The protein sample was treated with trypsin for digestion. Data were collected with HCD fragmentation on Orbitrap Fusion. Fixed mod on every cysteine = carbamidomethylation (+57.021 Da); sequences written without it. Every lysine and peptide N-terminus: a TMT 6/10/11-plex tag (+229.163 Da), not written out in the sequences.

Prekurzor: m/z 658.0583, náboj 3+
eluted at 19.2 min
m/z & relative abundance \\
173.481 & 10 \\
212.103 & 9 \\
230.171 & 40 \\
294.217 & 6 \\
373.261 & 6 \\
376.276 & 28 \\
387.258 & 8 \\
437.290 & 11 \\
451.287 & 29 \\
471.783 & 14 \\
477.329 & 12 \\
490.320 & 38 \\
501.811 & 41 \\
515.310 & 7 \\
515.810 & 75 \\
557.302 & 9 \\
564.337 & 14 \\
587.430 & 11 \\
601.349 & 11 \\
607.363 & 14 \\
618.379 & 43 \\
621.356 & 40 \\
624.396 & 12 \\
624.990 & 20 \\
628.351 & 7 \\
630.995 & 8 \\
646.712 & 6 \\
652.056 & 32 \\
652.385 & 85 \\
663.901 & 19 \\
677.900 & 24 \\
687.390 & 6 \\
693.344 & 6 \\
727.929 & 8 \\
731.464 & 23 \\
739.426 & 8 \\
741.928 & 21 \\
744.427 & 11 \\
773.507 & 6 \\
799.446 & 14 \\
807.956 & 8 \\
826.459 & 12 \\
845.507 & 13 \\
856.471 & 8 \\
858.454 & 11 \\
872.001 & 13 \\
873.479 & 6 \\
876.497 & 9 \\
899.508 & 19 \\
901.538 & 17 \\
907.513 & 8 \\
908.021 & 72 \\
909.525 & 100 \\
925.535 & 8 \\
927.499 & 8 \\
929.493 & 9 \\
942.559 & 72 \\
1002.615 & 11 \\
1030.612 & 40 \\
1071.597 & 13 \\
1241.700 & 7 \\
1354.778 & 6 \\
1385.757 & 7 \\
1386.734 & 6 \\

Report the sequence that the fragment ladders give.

Precursor: m/z 658.0583; charge: 3+; neutral mass: 1971.153 Da.

The y ions, taken from the C-terminus, build up from water plus a proton (19.018):
y1 376.276: +357.258 = K(+229.16)
y2 490.320: +114.044 = N
y3 618.379: +128.059 = Q
y4 731.464: +113.085 = L/I
y5 845.507: +114.043 = N
y6 942.559: +97.052 = P
y7 1071.597: +129.038 = E
Delta mass, final y ion to intact peptide (MH+): 900.56 = a stretch that the mass alone does not identify

The b ions, taken from the N-terminus, build up from a proton (1.007):
b1 587.430: +586.423 = K(+229.16) with the terminal +229.16
b2 773.507: +186.077 = W
b4 1030.612: +257.105 = a mass that would fit A + W, or E + Q
b6 1241.700: +211.088 = a mass that would fit N + P
b7 1354.778: +113.078 = L/I
Difference between MH+ less water and the last b ion: 599.37 = a stretch that the mass alone does not identify

Given the precursor mass, the b ion at 773.507 and the y ion at 1071.597 break bonds that are 128.06 apart: Q

The matching sequence is KWQEPNLQNK, which has a calculated mass of 1971.151 Da. Note that the steps do not separate L from I.

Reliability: near certain
Peak labels:
  212.103 int. PN
  230.171 whole tag
  294.217 b1++
  376.276 y1
  387.258 b2++
  451.287 b3++
  471.783 y6++
  490.320 y2
  515.810 b4++
  564.337 b5++
  587.430 b1
  601.349 y3-NH3
  618.379 y3
  621.356 b6++
  652.056 parent-H2O+++
  652.385 parent-NH3+++
  677.900 b7++
  731.464 y4
  741.928 b8++
  773.507 b2
  845.507 y5
  925.535 y6-NH3
  942.559 y6
  1002.615 a4
  1030.612 b4
  1071.597 y7
  1241.700 b6
  1354.778 b7